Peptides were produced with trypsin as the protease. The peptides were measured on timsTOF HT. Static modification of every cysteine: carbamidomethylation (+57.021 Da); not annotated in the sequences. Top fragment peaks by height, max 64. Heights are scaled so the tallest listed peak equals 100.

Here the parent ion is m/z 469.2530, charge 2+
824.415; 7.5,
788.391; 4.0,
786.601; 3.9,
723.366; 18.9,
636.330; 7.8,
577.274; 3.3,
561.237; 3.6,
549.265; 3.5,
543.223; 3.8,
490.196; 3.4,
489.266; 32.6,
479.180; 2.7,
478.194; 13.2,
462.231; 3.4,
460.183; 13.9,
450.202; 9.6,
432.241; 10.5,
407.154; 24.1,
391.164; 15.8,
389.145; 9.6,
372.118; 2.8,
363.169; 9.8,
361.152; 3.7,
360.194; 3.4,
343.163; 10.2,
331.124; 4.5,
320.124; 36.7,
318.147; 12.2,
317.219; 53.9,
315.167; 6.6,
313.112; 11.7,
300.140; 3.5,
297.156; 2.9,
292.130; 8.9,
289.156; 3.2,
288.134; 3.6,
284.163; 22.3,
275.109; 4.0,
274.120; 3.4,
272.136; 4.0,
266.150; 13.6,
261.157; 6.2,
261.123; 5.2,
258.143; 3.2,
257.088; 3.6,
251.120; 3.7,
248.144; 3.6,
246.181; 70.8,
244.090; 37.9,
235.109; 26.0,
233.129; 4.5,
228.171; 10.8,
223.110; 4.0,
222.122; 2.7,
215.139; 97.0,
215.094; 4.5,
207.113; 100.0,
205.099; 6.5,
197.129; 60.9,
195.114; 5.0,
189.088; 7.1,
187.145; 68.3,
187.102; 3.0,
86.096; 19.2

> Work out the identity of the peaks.
y2 (246.181), y3 (317.219), y4 (432.241), y5 (489.266), y6 (636.330), y7 (723.366), y8 (824.415), b2 (215.139), y2-18 (228.171), b2-18 (197.129), b3-18 (284.163), a2 (187.145), int. TS (189.088), int. SF-28 (207.113), int. SF (235.109), int. GDA (244.090), int. SFG-18 (274.120), int. SFG (292.130), int. FGD (320.124), int. GDAV (343.163), int. SFGD (407.154), imm. L/I (86.096)

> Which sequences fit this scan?
LTSFGDAVK (prob. 99%)

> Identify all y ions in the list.
y2, y3, y4, y5, y6, y7 and y8.

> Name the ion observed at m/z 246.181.
The annotation at m/z 246.181 is y2, which stands for the last 2 residues (VK), charge 1+.

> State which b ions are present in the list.
b2.